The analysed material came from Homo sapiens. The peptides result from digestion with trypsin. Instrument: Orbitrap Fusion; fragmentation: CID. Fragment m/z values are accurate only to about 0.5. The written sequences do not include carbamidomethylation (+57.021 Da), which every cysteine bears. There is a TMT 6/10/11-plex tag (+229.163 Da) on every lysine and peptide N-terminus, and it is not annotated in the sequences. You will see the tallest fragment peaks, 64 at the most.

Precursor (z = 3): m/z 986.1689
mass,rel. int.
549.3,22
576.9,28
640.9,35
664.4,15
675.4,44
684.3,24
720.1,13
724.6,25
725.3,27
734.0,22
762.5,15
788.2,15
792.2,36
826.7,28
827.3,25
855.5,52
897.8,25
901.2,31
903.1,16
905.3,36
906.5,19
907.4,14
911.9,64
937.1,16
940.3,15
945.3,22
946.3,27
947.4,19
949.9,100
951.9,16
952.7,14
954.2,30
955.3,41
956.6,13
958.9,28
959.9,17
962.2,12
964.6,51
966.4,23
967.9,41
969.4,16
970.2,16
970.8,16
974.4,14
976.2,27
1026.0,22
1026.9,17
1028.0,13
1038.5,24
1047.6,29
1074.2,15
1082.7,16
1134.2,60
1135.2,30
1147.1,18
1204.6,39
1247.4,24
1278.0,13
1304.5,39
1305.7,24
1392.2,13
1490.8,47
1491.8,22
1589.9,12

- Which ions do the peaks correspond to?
  549.3 y4 | 792.2 y6 | 905.3 y7 | 976.2 y8 | 1047.6 y9 | 1134.2 y10 | 1247.4 y11 | 1304.5 y12 | 1490.8 y14 | 788.2 b5 | 901.2 b6 | 1038.5 b7 | 576.9 b8++ | 640.9 b9++ | 684.3 b10++ | 734.0 b11++ | 762.5 b12++ | 826.7 b13++ | 855.5 b14++ | 911.9 b15++ | 955.3 b16++ | 1147.1 b20++ | 1204.6 b21++ | 1278.0 b22++ | 946.3 b16-H2O++ | 903.1 y17++ or b15-H2O++ | 1135.2 y10 iso1 | 1305.7 y12 iso1 | 1491.8 y14 iso1

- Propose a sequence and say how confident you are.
  VANCNLHNQSVGEGISAAIQDFQVR (confidence 0.99)

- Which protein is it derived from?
  Bridge-like lipid transfer protein family member 1 (BLTP1, Q2LD37), residues 1020 to 1044.